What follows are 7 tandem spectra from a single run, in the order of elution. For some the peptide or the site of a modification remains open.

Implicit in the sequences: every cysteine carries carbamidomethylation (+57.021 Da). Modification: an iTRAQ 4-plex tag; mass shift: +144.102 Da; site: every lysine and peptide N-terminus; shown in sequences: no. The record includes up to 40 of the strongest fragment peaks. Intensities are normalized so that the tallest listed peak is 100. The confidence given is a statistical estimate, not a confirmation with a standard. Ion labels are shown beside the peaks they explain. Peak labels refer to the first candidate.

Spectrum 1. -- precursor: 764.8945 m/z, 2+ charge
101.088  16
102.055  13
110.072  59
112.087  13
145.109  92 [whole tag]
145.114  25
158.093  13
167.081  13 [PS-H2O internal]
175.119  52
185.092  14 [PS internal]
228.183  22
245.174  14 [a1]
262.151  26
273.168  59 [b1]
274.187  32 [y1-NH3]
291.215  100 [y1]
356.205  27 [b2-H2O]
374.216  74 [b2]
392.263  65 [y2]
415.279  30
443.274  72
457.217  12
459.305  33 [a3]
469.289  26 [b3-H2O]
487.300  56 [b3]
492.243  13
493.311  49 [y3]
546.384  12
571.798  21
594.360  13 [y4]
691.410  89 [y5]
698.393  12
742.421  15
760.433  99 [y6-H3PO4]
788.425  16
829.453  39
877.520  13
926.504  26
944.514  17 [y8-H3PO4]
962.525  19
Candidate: QTLPSS[+79.9663]PTTTK
Estimated confidence: probable, 90%
Also possible: QTLPS[+79.9663]SPTTTK [unlikely, 10%]
Same sequence; the site is what is uncertain.
Elemental formula: C57[13C]6H110N15[15N]2O24P

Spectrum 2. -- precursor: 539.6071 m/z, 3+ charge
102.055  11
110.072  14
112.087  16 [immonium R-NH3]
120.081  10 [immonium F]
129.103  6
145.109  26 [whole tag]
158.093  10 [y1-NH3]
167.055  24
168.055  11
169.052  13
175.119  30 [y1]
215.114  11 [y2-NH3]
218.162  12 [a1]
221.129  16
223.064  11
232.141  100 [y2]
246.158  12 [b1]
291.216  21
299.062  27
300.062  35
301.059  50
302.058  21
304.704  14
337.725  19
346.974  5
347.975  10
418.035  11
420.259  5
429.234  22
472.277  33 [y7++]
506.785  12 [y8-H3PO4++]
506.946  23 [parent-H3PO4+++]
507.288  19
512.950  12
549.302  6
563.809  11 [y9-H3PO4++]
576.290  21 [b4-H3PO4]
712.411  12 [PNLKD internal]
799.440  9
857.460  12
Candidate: TFNS[+79.9663]PNLKDGR
Estimated confidence: confident, 99%
Also possible: none
Elemental formula: C61[13C]6H110N19[15N]2O23P

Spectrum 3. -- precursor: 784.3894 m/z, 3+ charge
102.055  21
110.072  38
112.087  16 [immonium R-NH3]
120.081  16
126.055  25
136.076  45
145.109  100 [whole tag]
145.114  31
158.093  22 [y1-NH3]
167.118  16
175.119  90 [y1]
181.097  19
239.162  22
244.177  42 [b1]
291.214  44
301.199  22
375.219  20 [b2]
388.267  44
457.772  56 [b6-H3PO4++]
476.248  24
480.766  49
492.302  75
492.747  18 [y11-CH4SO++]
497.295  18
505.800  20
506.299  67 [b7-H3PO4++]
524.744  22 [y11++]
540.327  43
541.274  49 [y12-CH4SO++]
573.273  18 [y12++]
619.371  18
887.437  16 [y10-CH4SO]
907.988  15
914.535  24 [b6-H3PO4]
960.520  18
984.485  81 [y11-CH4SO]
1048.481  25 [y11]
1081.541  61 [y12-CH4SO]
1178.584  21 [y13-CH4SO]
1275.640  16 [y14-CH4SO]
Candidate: VMPTKS[+79.9663]PPPPGGGSLGM[+15.9949]NSR
Estimated confidence: likely, 75%
Also possible: VMPT[+79.9663]KSPPPPGGGSLGM[+15.9949]NSR [unlikely, 10%]
Same sequence; the site is what is uncertain.

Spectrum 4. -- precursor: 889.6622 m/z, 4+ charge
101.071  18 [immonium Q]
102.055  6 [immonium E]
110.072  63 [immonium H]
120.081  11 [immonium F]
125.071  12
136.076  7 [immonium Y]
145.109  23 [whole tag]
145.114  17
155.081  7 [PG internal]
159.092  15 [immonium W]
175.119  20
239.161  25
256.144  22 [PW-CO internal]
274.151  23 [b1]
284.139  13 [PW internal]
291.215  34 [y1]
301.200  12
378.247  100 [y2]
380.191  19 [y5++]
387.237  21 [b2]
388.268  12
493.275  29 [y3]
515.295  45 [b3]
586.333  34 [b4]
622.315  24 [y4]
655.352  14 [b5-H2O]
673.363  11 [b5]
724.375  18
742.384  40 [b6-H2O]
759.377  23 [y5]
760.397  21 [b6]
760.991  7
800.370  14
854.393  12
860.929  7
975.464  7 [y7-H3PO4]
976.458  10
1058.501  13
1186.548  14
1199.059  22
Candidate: ELQASSPWPGHQYRDQQTQTS[+79.9663]FHEDSK
Estimated confidence: possible, 55%
Also possible: ELQASSPWPGHQYRDQQTQT[+79.9663]SFHEDSK [unlikely, 15%]; ELQASSPWPGHQYRDQQT[+79.9663]QTSFHEDSK [unlikely, 10%]
Same sequence; the site is what is uncertain.

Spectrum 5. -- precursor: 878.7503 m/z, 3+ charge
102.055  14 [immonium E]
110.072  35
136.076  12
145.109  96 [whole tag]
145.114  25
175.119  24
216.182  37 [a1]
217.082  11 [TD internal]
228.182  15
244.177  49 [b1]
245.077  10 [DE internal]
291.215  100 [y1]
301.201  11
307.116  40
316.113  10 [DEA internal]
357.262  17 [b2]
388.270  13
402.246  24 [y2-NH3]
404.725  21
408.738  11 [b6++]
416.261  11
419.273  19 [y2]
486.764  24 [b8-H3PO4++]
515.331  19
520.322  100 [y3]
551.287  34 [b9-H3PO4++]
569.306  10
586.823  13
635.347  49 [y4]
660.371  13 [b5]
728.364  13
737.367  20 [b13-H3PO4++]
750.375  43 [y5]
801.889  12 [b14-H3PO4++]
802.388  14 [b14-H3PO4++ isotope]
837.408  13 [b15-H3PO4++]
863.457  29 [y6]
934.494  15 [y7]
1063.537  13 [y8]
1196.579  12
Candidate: VITSDRSS[+79.9663]EVGTDEALDDTQK
Estimated confidence: likely, 65%
Also possible: VITSDRS[+79.9663]SEVGTDEALDDTQK [unlikely, 30%]
Same sequence; the site is what is uncertain.

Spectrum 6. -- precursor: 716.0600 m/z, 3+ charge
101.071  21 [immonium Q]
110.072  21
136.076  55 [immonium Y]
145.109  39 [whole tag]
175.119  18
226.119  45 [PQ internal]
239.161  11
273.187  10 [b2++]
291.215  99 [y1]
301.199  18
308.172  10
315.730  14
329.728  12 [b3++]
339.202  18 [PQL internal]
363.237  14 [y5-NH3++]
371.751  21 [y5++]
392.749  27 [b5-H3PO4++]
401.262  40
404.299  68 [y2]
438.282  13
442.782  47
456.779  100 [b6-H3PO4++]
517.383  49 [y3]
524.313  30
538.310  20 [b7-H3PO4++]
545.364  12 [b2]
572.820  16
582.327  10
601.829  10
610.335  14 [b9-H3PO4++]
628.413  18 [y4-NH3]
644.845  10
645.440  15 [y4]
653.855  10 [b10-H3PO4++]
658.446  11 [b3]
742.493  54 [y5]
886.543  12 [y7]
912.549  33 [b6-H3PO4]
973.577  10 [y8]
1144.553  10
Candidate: KQIS[+79.9663]GQYSGSPQLLK
Estimated confidence: confident, 99%
Also possible: none
Elemental formula: C84[13C]9H157N23[15N]3O29P

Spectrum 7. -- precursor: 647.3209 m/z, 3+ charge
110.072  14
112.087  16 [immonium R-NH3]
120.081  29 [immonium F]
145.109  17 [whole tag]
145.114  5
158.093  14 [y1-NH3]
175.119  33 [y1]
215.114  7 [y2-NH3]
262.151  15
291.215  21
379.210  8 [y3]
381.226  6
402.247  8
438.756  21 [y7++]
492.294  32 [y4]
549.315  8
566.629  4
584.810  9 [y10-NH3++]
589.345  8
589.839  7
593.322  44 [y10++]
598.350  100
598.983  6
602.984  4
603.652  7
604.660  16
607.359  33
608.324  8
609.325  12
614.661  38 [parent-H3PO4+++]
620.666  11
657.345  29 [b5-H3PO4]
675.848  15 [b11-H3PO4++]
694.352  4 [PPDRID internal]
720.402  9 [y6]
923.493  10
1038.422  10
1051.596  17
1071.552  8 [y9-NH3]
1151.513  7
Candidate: ERASS[+79.9663]PPDRIDIFGR
Estimated confidence: probable, 85%
Also possible: none
Elemental formula: C77[13C]3H131N25[15N]O28P

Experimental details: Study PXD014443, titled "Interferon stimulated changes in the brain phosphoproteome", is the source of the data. Sample from Mus musculus. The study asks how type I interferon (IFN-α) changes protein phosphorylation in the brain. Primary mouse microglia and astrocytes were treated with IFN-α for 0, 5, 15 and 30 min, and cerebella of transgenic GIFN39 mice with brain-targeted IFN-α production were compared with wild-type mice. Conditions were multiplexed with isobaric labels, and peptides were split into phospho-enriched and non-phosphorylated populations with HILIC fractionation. Proteolytic enzyme: trypsin. Tandem mass spectra were obtained on Q Exactive.